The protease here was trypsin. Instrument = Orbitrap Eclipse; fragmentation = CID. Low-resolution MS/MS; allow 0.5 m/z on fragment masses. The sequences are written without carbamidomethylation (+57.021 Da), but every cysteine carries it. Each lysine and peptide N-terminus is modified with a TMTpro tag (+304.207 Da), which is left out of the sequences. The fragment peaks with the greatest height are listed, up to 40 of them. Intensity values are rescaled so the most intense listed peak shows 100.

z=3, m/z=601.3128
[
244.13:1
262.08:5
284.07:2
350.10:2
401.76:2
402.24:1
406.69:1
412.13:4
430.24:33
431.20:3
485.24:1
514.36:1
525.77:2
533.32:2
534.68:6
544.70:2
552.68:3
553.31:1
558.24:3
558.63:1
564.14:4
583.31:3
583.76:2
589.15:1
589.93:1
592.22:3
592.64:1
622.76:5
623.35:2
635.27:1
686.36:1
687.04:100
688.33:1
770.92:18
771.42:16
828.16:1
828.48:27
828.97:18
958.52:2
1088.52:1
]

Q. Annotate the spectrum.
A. 262.08 y(2), 430.24 y(4), 558.24 y(5), 533.32 b(2), 401.76 b(4)++, 622.76 b(8)++, 687.04 b(9)++, 770.92 b(11)++, 828.48 b(12)++, 412.13 y(4)-H2O, 431.20 y(4) isotope

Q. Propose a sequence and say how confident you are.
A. IDIRPDTEQPADQ
Confidence: 0.99

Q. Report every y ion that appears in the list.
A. y2, y4 and y5.

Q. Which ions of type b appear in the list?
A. b2, b4, b8, b9, b11 and b12.